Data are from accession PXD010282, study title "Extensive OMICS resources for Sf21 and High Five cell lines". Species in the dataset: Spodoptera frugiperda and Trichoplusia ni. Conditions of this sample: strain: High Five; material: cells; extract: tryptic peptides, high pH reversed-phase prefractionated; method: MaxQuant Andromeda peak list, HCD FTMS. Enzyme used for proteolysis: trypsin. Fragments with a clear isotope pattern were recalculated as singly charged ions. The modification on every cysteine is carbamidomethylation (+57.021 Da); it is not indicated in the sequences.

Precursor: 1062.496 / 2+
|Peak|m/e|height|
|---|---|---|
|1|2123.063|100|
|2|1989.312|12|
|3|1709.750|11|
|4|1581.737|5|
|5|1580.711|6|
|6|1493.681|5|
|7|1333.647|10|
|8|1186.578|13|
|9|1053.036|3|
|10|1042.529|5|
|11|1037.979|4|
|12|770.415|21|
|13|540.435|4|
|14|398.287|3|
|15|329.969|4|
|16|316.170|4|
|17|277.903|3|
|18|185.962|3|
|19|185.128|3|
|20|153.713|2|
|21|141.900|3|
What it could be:
* IAMVESCFGSSGQPLAEQGR (prob. 90%)
Share of listed intensity explained: 36%; Bonds covered: 9 of 19; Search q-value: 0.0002; Residues whose order the peaks leave open: I1-A2, G9-S10, S11-Q13, P14-R20
Ions assigned: 770.415 is y7, 1042.529 is y10, 1186.578 is y12, 1333.647 is y13, 1493.681 is y14, 1580.711 is y15, 1709.750 is y16, 185.128 is b2, 316.170 is b3